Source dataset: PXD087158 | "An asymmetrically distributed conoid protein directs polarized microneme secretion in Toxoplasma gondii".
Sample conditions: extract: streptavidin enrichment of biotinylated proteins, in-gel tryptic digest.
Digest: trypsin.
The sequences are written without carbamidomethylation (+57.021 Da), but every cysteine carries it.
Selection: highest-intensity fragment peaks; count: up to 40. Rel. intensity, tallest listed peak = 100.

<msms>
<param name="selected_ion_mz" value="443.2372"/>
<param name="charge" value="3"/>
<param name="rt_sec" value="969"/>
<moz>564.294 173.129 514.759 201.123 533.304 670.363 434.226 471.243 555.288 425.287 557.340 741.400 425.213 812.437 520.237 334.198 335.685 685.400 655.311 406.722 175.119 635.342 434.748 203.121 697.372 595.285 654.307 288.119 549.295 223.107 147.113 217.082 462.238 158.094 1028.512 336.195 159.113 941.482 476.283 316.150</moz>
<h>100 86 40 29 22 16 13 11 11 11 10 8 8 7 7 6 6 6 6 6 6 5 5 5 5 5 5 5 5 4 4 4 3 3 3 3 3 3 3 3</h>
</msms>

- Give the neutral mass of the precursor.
  With 1.00728 as the proton mass, (m/z − 1.00728) × 3 = 1326.690 Da.

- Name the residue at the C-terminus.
  R = arginine.

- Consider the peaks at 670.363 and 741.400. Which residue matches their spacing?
  gap=71.037; residue=alanine (A); residue mass=71.037

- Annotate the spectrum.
  175.119 -> y1 +R, 476.283 -> y4 +TVT, 533.304 -> y5 +G, 670.363 -> y6 +H, 335.685 -> y6^2, 741.400 -> y7 +A, 812.437 -> y8 +A, 406.722 -> y8^2, 941.482 -> y9 +E, 471.243 -> y9^2, 1028.512 -> y10 +S, 514.759 -> y10^2, 564.294 -> y11^2 +V, 201.123 -> b2 +TV, 158.094 -> y1-17, 462.238 -> y9-18^2, 555.288 -> y11-18^2, 173.129 -> a2, 217.082 -> int. SE, 288.119 -> int. SEA, 316.150 -> int. VSE

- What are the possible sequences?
  TVVSEAAHGTVTR
How sure: 99%

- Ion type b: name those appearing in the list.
  b2.

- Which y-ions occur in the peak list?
  y1, y4, y5, y6, y7, y8, y9, y10 and y11.

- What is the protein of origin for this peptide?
  isocitrate dehydrogenase (NADP(+)) (TGME49_313140, S8EUA8), residues 472 to 484.

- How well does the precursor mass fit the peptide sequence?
  The theoretical value, m/z 443.2370, yields a relative error of +0.4 ppm.